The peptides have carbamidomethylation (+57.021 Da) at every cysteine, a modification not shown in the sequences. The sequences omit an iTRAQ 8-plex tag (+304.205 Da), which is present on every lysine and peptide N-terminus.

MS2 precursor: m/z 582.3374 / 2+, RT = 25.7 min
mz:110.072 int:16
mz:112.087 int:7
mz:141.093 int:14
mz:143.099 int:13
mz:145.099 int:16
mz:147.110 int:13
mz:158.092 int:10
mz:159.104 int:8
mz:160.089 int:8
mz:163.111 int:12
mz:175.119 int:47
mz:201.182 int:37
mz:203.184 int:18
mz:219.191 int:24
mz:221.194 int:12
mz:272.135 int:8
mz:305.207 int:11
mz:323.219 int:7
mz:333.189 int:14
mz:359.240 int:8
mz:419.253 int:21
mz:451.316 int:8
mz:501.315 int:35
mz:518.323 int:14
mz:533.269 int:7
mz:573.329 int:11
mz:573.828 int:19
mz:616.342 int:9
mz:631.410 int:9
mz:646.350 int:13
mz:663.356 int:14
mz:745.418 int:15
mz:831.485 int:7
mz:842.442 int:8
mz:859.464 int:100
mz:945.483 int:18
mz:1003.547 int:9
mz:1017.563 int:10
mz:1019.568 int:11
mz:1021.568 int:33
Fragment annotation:
- y(1), 175.119
- y(3), 333.189
- y(5), 533.269
- y(6), 646.350
- y(7), 745.418
- b(1), 419.253
- b(2), 518.323
- b(3), 631.410
- b(5), 831.485
- y(1)-NH3, 158.092
- parent-H2O(2+), 573.329
- parent-NH3(2+), 573.828
- immonium R-NH3, 112.087
Possible identities: {"NVLAESAR": "98%"}
Elemental formula: C42[13C]7H86N15[15N]O16; Share of listed intensity explained: 29%; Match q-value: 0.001; Source protein: ES1-like protein, mitochondrial (C7M84_000193, A0A423TX84); Organism: Penaeus vannamei

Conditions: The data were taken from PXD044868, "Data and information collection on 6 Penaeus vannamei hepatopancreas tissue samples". Sample from Penaeus vannamei. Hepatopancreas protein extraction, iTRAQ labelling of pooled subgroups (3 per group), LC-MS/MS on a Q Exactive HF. Conditions of this sample: material: hepatopancreas; treatment: white spot syndrome virus infection; time: 12 h post infection. Proteolytic enzyme: trypsin. The instrument was Q Exactive HF.